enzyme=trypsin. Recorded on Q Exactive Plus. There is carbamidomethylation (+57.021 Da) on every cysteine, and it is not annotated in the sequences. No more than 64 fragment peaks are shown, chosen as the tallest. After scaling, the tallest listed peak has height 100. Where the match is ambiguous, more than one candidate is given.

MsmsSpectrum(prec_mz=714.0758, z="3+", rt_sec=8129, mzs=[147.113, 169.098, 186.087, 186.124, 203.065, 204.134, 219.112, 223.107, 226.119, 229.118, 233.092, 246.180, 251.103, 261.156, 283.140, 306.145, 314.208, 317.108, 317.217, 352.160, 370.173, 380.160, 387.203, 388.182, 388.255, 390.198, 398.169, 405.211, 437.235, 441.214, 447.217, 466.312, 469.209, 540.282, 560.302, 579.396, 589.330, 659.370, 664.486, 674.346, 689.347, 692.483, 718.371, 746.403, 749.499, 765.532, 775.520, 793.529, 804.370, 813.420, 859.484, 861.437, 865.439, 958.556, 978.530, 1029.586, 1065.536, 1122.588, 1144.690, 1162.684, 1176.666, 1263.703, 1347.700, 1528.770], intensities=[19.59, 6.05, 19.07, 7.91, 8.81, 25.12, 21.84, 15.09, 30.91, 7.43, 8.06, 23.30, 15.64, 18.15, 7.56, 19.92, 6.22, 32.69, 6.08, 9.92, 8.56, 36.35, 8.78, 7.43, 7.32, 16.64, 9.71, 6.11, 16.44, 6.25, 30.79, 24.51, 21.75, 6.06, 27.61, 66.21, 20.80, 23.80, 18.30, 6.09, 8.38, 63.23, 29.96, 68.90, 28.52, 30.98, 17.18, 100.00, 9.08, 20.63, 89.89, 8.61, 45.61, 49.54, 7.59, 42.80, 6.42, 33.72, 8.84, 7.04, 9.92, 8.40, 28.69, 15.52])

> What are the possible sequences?
RLPVLITPQGSLFESNAIGK
Estimated confidence: almost certain
Runners-up: nothing close

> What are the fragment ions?
147.113 y1, 204.134 y2, 317.217 y3, 388.255 y4, 589.330 y6, 718.371 y7, 865.439 y8, 978.530 y9, 674.346 y13 2+, 466.312 b4, 579.396 b5, 692.483 b6, 793.529 b7, 1162.684 b11, 186.124 y2-H2O, 775.520 b7-H2O, 1144.690 b11-H2O, 664.486 a6, 765.532 a7, 283.140 int(PQG), 370.173 int(PQGS), 390.198 int(LFE), 405.211 int(GSLF)

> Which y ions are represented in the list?
y1, y2, y3, y4, y6, y7, y8, y9 and y13.

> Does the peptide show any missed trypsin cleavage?
Total missed: 1 (after R1).